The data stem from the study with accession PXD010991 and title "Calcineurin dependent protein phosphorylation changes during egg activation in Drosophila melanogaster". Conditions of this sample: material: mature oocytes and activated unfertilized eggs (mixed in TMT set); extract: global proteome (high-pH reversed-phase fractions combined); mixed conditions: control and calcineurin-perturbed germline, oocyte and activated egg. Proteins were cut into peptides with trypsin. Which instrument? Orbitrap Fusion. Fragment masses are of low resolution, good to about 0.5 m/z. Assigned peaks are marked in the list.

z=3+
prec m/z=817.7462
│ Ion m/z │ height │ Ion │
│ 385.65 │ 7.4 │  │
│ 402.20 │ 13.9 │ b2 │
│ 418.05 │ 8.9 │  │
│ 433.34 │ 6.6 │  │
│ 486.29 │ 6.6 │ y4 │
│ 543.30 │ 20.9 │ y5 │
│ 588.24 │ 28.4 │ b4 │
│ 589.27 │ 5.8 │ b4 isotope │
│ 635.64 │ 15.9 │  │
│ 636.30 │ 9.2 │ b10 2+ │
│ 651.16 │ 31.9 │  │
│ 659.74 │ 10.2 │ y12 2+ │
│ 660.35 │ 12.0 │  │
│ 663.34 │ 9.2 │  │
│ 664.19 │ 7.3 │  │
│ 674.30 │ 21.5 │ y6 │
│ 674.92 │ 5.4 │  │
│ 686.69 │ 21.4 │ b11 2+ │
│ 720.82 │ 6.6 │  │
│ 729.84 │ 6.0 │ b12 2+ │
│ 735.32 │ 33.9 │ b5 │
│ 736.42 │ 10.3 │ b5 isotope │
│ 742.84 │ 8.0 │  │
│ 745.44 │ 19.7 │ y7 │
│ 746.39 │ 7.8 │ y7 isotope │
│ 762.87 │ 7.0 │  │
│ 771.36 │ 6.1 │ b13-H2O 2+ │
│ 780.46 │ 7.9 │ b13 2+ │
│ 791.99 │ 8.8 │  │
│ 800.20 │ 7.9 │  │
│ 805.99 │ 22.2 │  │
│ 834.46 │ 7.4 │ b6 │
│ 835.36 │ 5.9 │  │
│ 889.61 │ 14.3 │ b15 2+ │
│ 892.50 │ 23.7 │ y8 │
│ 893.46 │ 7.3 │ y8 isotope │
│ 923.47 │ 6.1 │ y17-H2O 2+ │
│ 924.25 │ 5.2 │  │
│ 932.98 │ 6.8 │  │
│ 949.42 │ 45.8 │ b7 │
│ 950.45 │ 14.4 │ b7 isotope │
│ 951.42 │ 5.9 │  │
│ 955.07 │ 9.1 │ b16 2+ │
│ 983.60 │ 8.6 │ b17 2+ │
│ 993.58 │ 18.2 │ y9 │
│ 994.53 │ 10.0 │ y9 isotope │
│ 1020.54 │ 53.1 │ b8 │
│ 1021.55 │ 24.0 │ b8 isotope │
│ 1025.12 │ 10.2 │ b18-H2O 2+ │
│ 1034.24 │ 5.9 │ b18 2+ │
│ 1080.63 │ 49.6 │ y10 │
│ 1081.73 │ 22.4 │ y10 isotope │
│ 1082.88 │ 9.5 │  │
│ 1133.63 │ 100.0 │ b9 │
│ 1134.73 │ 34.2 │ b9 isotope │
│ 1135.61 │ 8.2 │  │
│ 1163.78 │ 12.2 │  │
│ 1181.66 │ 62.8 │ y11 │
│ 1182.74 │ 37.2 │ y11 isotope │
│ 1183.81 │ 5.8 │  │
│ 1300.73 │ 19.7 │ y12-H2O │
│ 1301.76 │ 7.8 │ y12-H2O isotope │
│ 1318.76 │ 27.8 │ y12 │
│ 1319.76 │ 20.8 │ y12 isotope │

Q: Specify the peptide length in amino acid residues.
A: Number of residues: 21.

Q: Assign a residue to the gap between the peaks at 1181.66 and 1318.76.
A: Here the gap is 137.10, a match for histidine (H) with its residue mass of 137.06.

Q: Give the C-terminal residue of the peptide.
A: R, that is, arginine.

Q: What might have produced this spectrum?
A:
1. [TMT6plex]-GDADFVDAIHTSTFAMGTPIR, probability 0.99

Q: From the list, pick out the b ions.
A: b2, b4, b5, b6, b7, b8, b9, b10, b11, b12, b13, b15, b16, b17 and b18.

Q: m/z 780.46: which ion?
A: The peak at m/z 780.46 belongs to b13 2+, i.e. the first 13 residues (GDADFVDAIHTST), charge 2+.